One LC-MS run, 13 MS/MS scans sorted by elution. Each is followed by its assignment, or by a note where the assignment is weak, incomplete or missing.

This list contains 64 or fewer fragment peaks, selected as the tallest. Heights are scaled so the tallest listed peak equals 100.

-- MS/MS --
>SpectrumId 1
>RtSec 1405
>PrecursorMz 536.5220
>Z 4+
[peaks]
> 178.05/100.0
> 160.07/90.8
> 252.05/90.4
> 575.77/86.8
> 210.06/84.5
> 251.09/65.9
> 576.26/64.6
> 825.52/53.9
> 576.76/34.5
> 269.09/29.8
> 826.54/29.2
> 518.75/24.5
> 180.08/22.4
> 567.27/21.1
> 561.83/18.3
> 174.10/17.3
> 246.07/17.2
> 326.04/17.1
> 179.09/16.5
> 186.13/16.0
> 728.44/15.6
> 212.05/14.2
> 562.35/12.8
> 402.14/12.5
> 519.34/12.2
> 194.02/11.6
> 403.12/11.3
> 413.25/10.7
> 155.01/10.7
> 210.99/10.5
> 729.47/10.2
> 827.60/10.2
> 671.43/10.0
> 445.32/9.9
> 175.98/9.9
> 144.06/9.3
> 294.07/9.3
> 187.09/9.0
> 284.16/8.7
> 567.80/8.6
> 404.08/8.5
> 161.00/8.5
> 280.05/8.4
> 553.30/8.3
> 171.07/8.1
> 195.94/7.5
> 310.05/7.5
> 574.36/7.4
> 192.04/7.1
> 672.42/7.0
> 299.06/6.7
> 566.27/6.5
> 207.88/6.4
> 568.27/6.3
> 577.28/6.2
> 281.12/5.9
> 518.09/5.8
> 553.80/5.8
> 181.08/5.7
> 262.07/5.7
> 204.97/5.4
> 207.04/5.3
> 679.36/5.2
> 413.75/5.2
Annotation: {"y4": 445.32, "y5 +E": 574.36, "y6 +P": 671.43, "y7 +G": 728.44, "y8 +P": 825.52, "y8++": 413.25, "b1 +[+57.0215]-K": 186.13, "b8++": 518.75, "b9++ +N": 575.77, "b4-NH3": 553.30, "y8 M+1": 826.54}
Top hit: [+57.0215]-KQQQQSHNNPAPGPEGQLK - 55%; or K[+57.0215]QQQQSHNNPAPGPEGQLK - 15%
Same sequence; the site is what is uncertain.
Precursor neutral mass: 2142.059 Da

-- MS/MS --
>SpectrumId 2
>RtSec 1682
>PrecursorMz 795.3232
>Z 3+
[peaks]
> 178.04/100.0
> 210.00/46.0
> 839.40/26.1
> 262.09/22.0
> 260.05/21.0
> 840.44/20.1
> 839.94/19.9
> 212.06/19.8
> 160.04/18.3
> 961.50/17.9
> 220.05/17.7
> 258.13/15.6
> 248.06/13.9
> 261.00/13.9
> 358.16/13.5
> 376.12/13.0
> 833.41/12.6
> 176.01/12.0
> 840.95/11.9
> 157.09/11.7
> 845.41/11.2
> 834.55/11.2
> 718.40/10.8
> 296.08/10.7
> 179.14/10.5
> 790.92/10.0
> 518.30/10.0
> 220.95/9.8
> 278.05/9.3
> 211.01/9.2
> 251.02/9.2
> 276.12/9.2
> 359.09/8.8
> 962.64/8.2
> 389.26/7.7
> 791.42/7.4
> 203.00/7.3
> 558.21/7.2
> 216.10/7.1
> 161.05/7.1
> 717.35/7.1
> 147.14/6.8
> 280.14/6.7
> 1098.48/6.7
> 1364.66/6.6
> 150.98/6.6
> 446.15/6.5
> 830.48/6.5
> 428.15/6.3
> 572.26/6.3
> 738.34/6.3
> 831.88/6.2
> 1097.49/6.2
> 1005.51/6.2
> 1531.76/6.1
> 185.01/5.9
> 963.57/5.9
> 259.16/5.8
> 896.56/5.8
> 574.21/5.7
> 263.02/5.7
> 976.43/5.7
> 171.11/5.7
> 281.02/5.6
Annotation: {"y1 +K": 147.14, "y2 +E": 276.12, "y3 +L": 389.26, "y4 +E": 518.30, "y4++": 260.05, "y7 +GEE": 833.41, "y8 +K": 961.50, "y11 +C[+57.0215]QD": 1364.66, "y13++ +SE": 790.92, "y14++ +P": 839.40, "b2 +C[+57.0215]S": 248.06, "b3 +Q": 376.12, "y2-H2O": 258.13, "y12-H2O++": 738.34, "y14-H2O++": 830.48, "b3-H2O": 358.16, "b5-H2O": 574.21, "a2": 220.05, "y8 M+1": 962.64}
Top hit: C[+57.0215]SQSEN[+0.9840]PSEC[+57.0215]QDKGEEELEK - 75%; or C[+57.0215]SQSENPSEC[+57.0215]QDKGEEELEK selected as M+1 - 15%
Precursor neutral mass: 2382.948 Da

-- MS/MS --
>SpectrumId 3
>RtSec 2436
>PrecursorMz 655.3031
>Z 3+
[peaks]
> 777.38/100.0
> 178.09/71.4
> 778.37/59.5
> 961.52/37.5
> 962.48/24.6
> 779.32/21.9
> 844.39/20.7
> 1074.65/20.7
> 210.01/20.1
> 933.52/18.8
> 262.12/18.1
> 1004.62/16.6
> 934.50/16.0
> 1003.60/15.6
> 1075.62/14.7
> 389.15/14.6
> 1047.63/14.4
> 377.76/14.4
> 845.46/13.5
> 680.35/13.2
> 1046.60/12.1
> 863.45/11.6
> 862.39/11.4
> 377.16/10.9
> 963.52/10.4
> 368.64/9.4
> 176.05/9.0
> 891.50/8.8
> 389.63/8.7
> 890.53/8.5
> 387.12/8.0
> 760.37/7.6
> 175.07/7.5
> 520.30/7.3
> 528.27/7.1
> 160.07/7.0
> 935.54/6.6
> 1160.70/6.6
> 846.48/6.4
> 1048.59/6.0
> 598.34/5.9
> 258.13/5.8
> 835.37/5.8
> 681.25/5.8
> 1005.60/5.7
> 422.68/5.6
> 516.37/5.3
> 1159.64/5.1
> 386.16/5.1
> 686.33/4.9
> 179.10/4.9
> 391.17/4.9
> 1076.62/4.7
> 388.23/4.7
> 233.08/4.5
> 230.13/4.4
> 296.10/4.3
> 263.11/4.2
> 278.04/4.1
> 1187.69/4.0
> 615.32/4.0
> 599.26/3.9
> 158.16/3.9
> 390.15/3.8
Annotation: {"y1 +R": 175.07, "y2 +S": 262.12, "y3 +E": 391.17, "y4 +E": 520.30, "y5 +C[+57.0215]": 680.35, "y6 +P": 777.38, "y6++": 389.15, "y7 +L": 890.53, "y8 +L": 1003.60, "b4": 528.27, "b5 +S": 615.32, "b7 +C[+57.0215]S": 862.39, "b8 +V": 961.52, "b9 +L": 1074.65, "b10 +L": 1187.69, "y6-NH3": 760.37, "b5-NH3": 598.34, "b7-H2O": 844.39, "y5 M+1": 681.25, "y6 M+1": 778.37, "b7-H2O M+1": 845.46, "b8 M+1": 962.48, "b9 M+1": 1075.62}
Top hit: [+57.0215]-QRGESC[+57.0215]SVLLPC[+57.0215]EESR - 65%; or QRGE[+57.0215]SC[+57.0215]SVLLPC[+57.0215]EESR - 10%
Same sequence; the site is what is uncertain.
Precursor neutral mass: 1962.887 Da

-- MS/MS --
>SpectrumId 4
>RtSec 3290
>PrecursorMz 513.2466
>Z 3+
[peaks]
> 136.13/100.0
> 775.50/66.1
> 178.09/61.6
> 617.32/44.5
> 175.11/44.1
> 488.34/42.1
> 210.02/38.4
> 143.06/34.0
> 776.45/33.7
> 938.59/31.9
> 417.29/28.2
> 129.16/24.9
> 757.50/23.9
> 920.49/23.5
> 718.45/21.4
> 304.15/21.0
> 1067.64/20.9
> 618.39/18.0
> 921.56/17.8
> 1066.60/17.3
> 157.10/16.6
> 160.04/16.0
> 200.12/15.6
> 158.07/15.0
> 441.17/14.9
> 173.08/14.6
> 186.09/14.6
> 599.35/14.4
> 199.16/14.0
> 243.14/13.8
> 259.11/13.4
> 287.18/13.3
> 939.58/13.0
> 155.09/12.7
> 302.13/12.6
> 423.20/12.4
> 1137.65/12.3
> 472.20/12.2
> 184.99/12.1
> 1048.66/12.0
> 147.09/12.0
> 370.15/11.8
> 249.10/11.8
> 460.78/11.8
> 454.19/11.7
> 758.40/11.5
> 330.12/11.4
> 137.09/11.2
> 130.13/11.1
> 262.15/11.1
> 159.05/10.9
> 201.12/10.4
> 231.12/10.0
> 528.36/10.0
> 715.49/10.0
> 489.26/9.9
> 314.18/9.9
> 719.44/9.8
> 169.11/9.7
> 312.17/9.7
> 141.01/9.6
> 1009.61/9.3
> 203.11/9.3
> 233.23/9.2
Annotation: {"y1 +R": 175.11, "y2 +E": 304.15, "y3 +L": 417.29, "y4 +A": 488.34, "y5 +E": 617.32, "y6 +T": 718.45, "y7 +G": 775.50, "y8 +Y": 938.59, "y9 +A": 1009.61, "y10 +G": 1066.60, "y11 +A": 1137.65, "b1 +[+43.0058]-V": 143.06, "b2 +G": 200.12, "b3 +S": 287.18, "b5 +NA": 472.20, "y1-H2O": 157.10, "y5-H2O": 599.35, "a3": 259.11, "Y immonium": 136.13, "y4 M+1": 489.26, "y5 M+1": 618.39, "y6 M+1": 719.44, "y7 M+1": 776.45, "y8 M+1": 939.58}
Top hit: [+43.0058]-VGSNAGAYGTEALER - 85%
Mods: carbamylation on the N-terminus | Chemical formula: C63H100N20O25 | Monoisotopic mass: 1536.7168 Da | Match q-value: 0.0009 | Precursor neutral mass: 1536.718 Da | Order not shown by the fragments: none

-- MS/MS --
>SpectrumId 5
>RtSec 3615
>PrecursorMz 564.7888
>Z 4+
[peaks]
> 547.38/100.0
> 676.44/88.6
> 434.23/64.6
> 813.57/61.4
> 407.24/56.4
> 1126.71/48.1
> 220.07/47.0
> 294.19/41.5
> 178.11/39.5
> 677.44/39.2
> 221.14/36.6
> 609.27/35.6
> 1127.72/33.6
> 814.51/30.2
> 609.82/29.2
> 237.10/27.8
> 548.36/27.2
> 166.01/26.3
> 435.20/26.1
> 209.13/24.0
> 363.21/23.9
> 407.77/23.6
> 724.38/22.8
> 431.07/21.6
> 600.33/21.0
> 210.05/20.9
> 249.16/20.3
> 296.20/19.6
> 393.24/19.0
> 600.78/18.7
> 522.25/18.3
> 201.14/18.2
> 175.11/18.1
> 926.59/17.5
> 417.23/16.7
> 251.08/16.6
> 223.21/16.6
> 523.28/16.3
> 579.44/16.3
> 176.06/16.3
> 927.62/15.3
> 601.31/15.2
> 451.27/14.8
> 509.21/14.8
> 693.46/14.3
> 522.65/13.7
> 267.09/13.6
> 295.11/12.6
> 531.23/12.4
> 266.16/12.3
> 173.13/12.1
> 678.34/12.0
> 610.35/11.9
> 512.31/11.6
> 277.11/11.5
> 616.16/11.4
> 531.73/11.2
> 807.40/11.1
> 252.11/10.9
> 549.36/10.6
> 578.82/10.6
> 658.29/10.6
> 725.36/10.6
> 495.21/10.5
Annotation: {"y1 +R": 175.11, "y3 +ST": 363.21, "y4 +A": 434.23, "y5 +L": 547.38, "y6 +E": 676.44, "y7 +H": 813.57, "y8 +L": 926.59, "y10 +SL": 1126.71, "b2 +VH[+57.0215]": 294.19, "b3 +V": 393.24, "b4 +E": 522.25, "b8++": 509.21, "b10++ +IS": 609.27, "y4-NH3": 417.23, "b10-H2O++": 600.33, "a2": 266.16, "y4 M+1": 435.20, "y5 M+1": 548.36, "y6 M+1": 677.44, "y7 M+1": 814.51, "y10 M+1": 1127.72}
Top hit: VH[+57.0215]VEDENHISLLHELASTR - 35%; or [+57.0215]-VHVEDENHISLLHELASTR - 30%
Same sequence; the site is what is uncertain.
Precursor neutral mass: 2255.126 Da

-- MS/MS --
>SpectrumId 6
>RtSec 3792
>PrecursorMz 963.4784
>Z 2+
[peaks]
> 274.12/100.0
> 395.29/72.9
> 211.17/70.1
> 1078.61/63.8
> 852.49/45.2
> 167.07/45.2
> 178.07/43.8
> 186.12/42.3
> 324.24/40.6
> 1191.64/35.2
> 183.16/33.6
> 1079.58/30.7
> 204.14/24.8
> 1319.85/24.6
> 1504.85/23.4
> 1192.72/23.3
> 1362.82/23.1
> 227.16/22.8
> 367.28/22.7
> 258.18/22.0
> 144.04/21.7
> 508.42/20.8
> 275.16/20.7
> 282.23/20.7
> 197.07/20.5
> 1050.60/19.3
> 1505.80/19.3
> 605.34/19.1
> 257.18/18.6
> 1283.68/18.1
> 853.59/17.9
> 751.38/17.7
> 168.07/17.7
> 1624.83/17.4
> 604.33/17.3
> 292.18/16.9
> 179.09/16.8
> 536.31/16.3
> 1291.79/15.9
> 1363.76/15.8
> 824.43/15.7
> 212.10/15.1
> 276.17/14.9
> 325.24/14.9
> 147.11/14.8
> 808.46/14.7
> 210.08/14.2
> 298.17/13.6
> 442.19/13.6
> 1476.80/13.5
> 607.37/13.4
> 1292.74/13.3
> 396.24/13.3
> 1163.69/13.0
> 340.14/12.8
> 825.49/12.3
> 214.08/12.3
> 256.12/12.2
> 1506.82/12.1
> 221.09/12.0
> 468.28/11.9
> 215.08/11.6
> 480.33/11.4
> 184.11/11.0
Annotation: {"y1 +K": 147.11, "y4 +NFQ": 536.31, "y5 +A": 607.37, "b1 +[+57.0215]-R": 214.08, "b5": 604.33, "b6 +F": 751.38, "b7 +T": 852.49, "b9 +PE": 1078.61, "b10 +L": 1191.64, "b11 +Q": 1319.85, "b13 +AN": 1504.85, "y2-H2O": 257.18, "y2-NH3": 258.18, "a1": 186.12, "a7": 824.43, "a9": 1050.60, "a10": 1163.69, "a13": 1476.80, "b7 M+1": 853.59, "b9 M+1": 1079.58, "b10 M+1": 1192.72, "b13 M+1": 1505.80}
Top hit: [+57.0215]-RFGGEFTPELQANFQK - 80%
Precursor neutral mass: 1924.942 Da

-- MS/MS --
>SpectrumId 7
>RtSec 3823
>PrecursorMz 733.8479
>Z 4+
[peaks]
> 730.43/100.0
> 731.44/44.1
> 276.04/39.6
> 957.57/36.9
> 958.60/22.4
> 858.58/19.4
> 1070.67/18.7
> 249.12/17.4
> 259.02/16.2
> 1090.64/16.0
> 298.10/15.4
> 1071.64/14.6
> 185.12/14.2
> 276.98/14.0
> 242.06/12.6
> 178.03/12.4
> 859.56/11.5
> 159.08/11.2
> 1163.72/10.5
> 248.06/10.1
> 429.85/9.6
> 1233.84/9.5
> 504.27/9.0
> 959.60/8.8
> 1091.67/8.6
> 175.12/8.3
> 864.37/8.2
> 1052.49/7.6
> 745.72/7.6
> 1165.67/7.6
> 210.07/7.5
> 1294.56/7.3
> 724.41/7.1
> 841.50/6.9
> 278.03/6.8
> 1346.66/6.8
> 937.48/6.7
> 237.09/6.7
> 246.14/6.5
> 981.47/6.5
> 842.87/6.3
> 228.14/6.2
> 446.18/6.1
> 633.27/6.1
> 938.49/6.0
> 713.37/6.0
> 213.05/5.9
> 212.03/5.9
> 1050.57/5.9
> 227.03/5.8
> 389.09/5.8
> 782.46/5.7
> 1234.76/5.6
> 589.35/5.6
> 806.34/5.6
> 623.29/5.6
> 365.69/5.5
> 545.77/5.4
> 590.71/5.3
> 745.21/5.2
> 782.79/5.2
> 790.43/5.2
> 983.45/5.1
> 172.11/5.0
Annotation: {"y1 +R": 175.12, "y4 +NTN": 504.27, "y5 +E": 633.27, "y6 +P": 730.43, "y6++": 365.69, "y7 +K": 858.58, "y7++": 429.85, "y8 +V": 957.57, "y9 +L": 1070.67, "y10 +Y": 1233.84, "y11 +I": 1346.66, "b2 +DC[+57.0215]": 276.04, "b3 +L": 389.09, "y6-NH3": 713.37, "b11-NH3": 1294.56, "a2": 248.06, "y6 M+1": 731.44, "y7 M+1": 859.56, "y8 M+1": 958.60, "y9 M+1": 1071.64, "y10 M+1": 1234.76}
Top hit: DC[+57.0215]LQALEDGH[+57.0215]DTSSIYLVKPENTNR - 25%; or DC[+57.0215]LQALE[+57.0215]DGHDTSSIYLVKPENTNR - 20%; or DC[+57.0215]LQALED[+57.0215]GHDTSSIYLVKPENTNR - 20%; or DC[+57.0215]LQALEDGHD[+57.0215]TSSIYLVKPENTNR - 5%
Same sequence; the site is what is uncertain.
Precursor neutral mass: 2931.362 Da

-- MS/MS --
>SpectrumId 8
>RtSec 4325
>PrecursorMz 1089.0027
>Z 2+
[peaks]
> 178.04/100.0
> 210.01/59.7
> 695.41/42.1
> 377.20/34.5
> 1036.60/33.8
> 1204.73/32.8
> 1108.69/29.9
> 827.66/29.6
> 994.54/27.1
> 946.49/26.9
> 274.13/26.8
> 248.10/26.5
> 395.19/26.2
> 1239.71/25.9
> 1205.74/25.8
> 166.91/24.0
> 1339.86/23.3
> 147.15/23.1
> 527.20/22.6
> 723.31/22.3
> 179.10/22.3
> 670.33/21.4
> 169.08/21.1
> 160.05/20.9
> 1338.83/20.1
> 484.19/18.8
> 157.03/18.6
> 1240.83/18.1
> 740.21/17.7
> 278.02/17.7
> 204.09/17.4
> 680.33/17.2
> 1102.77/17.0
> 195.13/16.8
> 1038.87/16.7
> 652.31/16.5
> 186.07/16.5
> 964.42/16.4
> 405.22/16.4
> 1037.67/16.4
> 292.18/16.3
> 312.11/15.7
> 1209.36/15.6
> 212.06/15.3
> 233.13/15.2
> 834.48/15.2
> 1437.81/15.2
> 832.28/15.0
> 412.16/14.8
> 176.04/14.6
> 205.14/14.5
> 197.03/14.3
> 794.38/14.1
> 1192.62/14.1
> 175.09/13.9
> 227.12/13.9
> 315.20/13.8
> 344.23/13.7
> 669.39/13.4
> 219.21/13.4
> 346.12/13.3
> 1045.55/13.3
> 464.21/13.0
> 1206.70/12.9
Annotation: {"y1 +K": 147.15, "y7": 827.66, "y9 +SH[+57.0215]": 1108.69, "y10 +M": 1239.71, "y11 +V": 1338.83, "y12 +V": 1437.81, "b2 +C[+57.0215]S": 248.10, "b3 +F": 395.19, "b6 +C[+57.0215]NA": 740.21, "b3-H2O": 377.20, "b5-NH3": 652.31, "b6-NH3": 723.31, "b12-H2O++": 695.41, "a4": 527.20, "b5 or y5": 669.39, "y10 M+1": 1240.83}
Top hit: C[+57.0215]SFC[+57.0215]NAVVMSH[+57.0215]GTLYFVK - 45%; or C[+57.0215]SFC[+57.0215]NAVVM[+57.0215]SHGTLYFVK - 20%
Same sequence; the site is what is uncertain.
Precursor neutral mass: 2175.991 Da

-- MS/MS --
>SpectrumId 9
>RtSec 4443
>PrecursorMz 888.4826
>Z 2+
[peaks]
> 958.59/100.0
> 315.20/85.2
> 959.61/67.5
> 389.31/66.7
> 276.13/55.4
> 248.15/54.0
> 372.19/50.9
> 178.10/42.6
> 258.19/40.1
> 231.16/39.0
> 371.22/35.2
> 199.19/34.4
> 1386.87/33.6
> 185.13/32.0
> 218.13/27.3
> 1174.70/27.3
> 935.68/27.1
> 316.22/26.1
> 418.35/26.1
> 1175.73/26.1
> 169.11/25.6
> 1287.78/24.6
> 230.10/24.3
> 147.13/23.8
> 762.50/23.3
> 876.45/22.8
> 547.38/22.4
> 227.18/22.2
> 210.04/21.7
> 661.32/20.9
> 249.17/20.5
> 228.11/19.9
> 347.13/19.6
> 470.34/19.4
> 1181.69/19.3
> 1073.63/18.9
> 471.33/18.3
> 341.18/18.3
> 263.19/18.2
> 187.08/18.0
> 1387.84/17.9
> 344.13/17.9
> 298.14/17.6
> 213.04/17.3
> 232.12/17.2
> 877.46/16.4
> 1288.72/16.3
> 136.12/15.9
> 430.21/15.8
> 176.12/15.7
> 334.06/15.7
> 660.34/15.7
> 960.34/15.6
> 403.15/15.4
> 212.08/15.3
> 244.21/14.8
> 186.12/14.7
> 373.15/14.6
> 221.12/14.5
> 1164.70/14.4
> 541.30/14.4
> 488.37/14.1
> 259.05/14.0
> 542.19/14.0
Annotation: {"y1 +K": 147.13, "y4 +GTL": 418.35, "y5 +E": 547.38, "y6 +N": 661.32, "y7 +T": 762.50, "y9 +PV": 958.59, "y10 +D": 1073.63, "y11 +T": 1174.70, "y12 +I": 1287.78, "y13 +V": 1386.87, "b2 +QF": 276.13, "b3 +I": 389.31, "b4 +V": 488.37, "b2-H2O": 258.19, "b3-H2O": 371.22, "b3-NH3": 372.19, "b4-H2O": 470.34, "a2": 248.15, "b3-NH3 M+1": 373.15, "y9 M+1": 959.61, "y12 M+1": 1288.72, "y13 M+1": 1387.84}
Top hit: QFIVITDPVTNEGTLK selected as M+1 - 95%
Mods: none | Chemical formula: C80H131N19O26 | Monoisotopic mass: 1773.9513 Da | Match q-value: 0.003 | Precursor neutral mass: 1774.951 Da (M+1 peak) | Order not shown by the fragments: Q1-F2, P8-V9, G13-L15

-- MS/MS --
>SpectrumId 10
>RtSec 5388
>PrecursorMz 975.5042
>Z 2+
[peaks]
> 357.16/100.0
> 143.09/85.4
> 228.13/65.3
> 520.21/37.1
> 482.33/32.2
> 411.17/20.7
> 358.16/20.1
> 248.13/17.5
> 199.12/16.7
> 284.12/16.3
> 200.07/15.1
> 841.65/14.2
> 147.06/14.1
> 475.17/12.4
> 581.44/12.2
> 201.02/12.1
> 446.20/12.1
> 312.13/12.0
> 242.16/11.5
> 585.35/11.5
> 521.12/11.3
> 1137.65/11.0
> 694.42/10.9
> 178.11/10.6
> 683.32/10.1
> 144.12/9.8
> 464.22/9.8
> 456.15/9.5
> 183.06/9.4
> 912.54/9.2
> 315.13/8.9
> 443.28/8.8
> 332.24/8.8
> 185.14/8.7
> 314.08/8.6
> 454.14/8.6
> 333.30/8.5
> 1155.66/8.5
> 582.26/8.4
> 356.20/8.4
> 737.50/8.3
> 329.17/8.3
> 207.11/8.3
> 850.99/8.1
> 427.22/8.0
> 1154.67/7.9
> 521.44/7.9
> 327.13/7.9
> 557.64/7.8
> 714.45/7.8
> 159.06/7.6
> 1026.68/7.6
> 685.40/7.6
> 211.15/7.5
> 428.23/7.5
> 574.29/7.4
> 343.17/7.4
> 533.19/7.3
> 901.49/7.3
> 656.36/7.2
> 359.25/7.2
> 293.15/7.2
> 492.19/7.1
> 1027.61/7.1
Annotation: {"y1 +K": 147.06, "y2 +T": 248.13, "y3 +Y": 411.17, "y4 +A": 482.33, "y5 +V": 581.44, "y6 +L": 694.42, "y8 +AF": 912.54, "y9 +N": 1026.68, "y10 +Q": 1154.67, "b2 +[+57.0215]-LG": 228.13, "b3 +E": 357.16, "b4 +Y": 520.21, "b5 +Y": 683.32, "y4-H2O": 464.22, "b2-NH3": 211.15, "a1": 143.09, "a3": 329.17, "a4": 492.19, "b3 M+1": 358.16, "b4 M+1": 521.12}
Top hit: [+57.0215]-LGEYYLQNAFLVAYTK - 75%
Precursor neutral mass: 1948.994 Da

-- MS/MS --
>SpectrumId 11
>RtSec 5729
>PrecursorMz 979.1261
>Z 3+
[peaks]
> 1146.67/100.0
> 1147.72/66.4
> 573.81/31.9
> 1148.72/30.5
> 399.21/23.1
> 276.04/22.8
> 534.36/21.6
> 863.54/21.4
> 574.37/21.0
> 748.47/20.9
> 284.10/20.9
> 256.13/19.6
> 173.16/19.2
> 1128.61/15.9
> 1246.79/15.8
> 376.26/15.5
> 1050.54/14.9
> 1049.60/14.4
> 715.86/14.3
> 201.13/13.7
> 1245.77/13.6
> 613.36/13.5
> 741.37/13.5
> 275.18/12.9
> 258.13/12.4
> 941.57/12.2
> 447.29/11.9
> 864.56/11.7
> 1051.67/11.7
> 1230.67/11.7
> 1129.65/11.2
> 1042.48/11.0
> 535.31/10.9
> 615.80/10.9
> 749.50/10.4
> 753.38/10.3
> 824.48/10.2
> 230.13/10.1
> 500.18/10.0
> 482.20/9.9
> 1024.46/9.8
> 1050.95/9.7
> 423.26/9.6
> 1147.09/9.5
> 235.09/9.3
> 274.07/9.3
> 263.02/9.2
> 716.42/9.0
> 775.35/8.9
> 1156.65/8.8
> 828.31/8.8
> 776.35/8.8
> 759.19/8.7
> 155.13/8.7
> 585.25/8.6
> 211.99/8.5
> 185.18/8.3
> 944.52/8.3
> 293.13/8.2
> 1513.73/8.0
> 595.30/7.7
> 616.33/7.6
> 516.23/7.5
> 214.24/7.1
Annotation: {"y2 +QK": 275.18, "y3 +T": 376.26, "y4 +A": 447.29, "y5 +S": 534.36, "y7 +TL": 748.47, "y8 +D": 863.54, "y9 +W": 1049.60, "y10 +P": 1146.67, "y10++": 573.81, "y11 +V": 1245.77, "y13++ +FI": 753.38, "b2 +AE": 201.13, "b3 +G": 258.13, "b8": 828.31, "b9 +I": 941.57, "b10 +T": 1042.48, "b13++ +LC[+57.0215]D": 715.86, "y10-H2O": 1128.61, "b10-H2O": 1024.46, "a2": 173.16, "a3": 230.13, "y7 M+1": 749.50, "y8 M+1": 864.56}
Top hit: AEGN[+0.9840]GNM[+15.9949]HITLC[+57.0215]DFIVPWDTLSATQK - 80%; or AEGNGN[+0.9840]M[+15.9949]HITLC[+57.0215]DFIVPWDTLSATQK - 15%
Same sequence; the site is what is uncertain.
Precursor neutral mass: 2934.356 Da

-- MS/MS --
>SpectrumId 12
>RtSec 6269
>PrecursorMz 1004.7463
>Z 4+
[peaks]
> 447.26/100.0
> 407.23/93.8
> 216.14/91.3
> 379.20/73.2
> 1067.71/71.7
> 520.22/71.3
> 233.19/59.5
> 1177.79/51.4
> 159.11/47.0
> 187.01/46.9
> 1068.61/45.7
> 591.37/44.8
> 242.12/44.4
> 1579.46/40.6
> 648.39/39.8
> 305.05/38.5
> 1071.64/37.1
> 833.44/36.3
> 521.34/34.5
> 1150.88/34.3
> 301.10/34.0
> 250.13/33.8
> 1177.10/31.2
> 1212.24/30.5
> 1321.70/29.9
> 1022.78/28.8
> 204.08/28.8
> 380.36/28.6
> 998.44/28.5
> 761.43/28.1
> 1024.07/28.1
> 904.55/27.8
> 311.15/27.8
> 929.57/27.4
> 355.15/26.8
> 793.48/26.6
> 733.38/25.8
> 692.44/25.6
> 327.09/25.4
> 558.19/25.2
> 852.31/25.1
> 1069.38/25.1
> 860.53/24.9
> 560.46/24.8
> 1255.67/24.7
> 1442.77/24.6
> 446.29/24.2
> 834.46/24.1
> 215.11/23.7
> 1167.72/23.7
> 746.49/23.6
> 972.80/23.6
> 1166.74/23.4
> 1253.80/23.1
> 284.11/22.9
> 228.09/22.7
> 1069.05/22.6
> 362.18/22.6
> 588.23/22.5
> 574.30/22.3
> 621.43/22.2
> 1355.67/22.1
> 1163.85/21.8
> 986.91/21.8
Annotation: {"y3 +HYK": 447.26, "y4 +I": 560.46, "y5 +W": 746.49, "y6 +S": 833.44, "y7 +A": 904.55, "y8 +Y": 1067.71, "y9 +V": 1166.74, "y10 +S": 1253.80, "y20++": 1177.10, "y21++ +A": 1212.24, "y27+++": 1024.07, "b2 +[+57.0215]-WY": 407.23, "b3 +L": 520.22, "b4 +A": 591.37, "b5 +G": 648.39, "b6 +I": 761.43, "b7 +V": 860.53, "y20-H2O++": 1167.72, "a1": 216.14, "a2": 379.20, "b8-H2O or b17-H2O++": 929.57, "W immonium": 159.11, "y6 M+1": 834.46, "y8 M+1": 1068.61}
Top hit: [+57.0215]-WYLAGIVSWGDAC[+57.0215]GAPNRPGVYTLTSVYASWIHYK - 75%
Precursor neutral mass: 4014.956 Da

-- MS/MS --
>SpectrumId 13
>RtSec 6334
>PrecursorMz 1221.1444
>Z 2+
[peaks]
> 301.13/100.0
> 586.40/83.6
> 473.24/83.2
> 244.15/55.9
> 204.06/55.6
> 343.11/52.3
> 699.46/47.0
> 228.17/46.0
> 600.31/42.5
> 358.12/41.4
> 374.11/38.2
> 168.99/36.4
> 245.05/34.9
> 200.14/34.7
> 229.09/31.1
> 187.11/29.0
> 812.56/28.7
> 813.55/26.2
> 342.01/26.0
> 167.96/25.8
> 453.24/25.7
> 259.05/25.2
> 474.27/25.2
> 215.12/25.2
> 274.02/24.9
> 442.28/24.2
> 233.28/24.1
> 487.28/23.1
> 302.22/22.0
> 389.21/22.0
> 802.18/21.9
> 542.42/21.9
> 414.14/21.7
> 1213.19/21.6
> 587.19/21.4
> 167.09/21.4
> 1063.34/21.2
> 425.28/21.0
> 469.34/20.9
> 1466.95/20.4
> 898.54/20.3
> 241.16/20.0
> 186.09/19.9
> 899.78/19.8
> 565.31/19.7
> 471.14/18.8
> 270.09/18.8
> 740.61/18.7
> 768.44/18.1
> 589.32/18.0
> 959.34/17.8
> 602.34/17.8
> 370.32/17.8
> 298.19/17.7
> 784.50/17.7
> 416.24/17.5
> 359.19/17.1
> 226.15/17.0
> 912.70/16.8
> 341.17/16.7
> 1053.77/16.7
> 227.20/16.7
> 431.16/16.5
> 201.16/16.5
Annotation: {"y2 +PK": 244.15, "y3 +D[+57.0215]": 416.24, "y4 +G": 473.24, "y5 +I": 586.40, "y6 +I": 699.46, "y7 +L": 812.56, "y9 +QL": 1053.77, "y13": 1466.95, "b4": 471.14, "b5 +E": 600.31, "y2-H2O": 226.15, "y16-H2O++": 912.70, "b4-H2O": 453.24, "y4 M+1": 474.27}
Top hit: ILDEEVFEGDIQQLLIIGD[+57.0215]PK - 50%; or ILDEEVFEGDIQQLLIIGDPK[+57.0215] - 20%
Same sequence; the site is what is uncertain.
Precursor neutral mass: 2440.274 Da

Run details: Peptides were produced with trypsin as the protease. The experiment used HCD for fragmentation. MS2 resolution: low (0.5 m/z tolerance).